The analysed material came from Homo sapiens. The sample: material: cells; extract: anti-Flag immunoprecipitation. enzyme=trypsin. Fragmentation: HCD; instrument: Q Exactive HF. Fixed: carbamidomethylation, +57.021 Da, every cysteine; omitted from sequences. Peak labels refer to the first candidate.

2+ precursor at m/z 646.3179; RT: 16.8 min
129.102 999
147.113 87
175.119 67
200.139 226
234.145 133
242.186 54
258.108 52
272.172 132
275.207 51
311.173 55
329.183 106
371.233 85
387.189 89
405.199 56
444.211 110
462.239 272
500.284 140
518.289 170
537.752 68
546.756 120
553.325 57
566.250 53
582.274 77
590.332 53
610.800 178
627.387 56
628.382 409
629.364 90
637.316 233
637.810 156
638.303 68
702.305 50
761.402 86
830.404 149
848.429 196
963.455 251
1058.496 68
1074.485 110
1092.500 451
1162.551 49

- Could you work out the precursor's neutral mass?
  1290.621 Da, i.e. (m/z − 1.00728) × 2.

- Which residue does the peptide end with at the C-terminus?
  K (lysine).

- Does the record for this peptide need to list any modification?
  Modifications to report: none.

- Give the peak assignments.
  147.113 → y1 +K
234.145 → y2 +S
462.239 → y4 +PM
590.332 → y5 +K
761.402 → y7 +GN
848.429 → y8 +S
963.455 → y9 +D
1092.500 → y10 +E
546.756 → y10 2+
610.800 → y11 2+ +K
200.139 → b2 +AK
329.183 → b3 +E
444.211 → b4 +D
702.305 → b7 +SGN
830.404 → b8 +K
1058.496 → b10 +PM
129.102 → y1-H2O
1074.485 → y10-H2O
537.752 → y10-H2O 2+
311.173 → b3-H2O
637.316 → precursor-H2O 2+
637.810 → precursor-NH3 2+

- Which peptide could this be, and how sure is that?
  AKEDSGNKPMSK, 0.99